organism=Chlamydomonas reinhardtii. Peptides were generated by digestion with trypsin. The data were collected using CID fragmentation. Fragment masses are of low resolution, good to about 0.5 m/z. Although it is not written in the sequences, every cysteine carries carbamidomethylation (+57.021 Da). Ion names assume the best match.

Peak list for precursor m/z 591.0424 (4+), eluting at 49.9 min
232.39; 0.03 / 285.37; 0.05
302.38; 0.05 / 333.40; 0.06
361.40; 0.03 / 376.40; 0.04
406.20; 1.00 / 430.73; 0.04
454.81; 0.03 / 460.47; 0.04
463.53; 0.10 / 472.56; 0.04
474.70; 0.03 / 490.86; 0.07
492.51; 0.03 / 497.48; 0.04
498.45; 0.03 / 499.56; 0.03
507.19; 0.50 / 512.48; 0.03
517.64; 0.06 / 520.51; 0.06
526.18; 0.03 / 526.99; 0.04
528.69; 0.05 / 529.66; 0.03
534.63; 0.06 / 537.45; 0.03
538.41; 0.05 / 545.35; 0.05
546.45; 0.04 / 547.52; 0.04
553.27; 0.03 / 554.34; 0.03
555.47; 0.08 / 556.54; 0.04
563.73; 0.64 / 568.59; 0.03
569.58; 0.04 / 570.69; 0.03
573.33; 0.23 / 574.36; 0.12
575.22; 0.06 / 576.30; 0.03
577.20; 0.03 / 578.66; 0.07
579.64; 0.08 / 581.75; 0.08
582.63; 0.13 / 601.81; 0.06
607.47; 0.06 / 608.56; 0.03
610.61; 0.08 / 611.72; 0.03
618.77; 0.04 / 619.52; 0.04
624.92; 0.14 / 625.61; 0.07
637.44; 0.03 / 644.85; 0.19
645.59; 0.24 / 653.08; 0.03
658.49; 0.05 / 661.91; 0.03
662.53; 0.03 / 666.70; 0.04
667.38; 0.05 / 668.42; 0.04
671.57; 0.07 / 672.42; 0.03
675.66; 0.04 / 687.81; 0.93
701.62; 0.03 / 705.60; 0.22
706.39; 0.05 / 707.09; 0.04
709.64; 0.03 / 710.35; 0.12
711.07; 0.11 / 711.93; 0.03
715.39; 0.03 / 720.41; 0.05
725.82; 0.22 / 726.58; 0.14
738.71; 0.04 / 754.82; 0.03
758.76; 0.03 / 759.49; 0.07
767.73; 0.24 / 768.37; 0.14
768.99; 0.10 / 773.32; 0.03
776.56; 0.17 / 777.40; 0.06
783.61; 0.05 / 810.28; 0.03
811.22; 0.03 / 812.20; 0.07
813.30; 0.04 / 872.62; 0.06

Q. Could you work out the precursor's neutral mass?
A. The neutral mass is 2360.140 Da, from (m/z − 1.00728) × 4.

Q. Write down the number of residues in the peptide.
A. 20 residues.

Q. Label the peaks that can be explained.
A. 463.53 (y8(2+)) | 507.19 (y9(2+)) | 555.47 (y5) | 563.73 (y10(2+)) | 624.92 (y16(3+)) | 644.85 (y11(2+)) | 687.81 (y18(3+)) | 715.39 (b6) | 725.82 (y19(3+)) | 776.56 (b13(2+))

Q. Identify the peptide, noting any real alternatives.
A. WDGMKPLNMYLSDVRPPEGR [0.99]

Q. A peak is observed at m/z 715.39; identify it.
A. That's b6 at m/z 715.39, in other words the first 6 residues (WDGMKP), charge 1+.

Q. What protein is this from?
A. Protein kinase domain-containing protein (CHLRE_03g204300v5, A0A2K3DZ53), residues 236 to 255.